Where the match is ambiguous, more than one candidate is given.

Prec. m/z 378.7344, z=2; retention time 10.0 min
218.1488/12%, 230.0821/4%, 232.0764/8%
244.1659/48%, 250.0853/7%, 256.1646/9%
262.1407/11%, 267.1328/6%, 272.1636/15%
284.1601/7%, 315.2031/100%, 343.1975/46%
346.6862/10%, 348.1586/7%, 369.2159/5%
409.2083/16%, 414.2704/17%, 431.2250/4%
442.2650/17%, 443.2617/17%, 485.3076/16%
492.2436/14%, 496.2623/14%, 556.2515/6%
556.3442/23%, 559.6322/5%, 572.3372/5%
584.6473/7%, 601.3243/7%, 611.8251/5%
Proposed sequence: K(lac)AAVPAK (confidence 75%)
Marked peaks:
315.20 y3
244.17 a2
343.20 b3
556.34 y6
414.27 y4
442.27 b4
485.31 y5
272.16 b2
218.15 y2

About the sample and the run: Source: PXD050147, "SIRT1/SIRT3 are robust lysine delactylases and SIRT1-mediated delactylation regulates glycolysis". The biological material was derived from Homo sapiens. HepG2 cell lysates were digested in solution with trypsin. Peptides were enriched with pan anti-Kla or pan anti-Kac antibody beads in NETN buffer, eluted with 0.1% TFA, and analysed label-free on a Q Exactive HF. The sample: strain: HepG2; material: cells; health: hepatoblastoma; genotype: SIRT1 knockout; extract: lysine lactylation peptide enrichment (pan anti-Kla). Enzymatic digestion was performed using trypsin. Instrument = Q Exactive HF; fragmentation = HCD.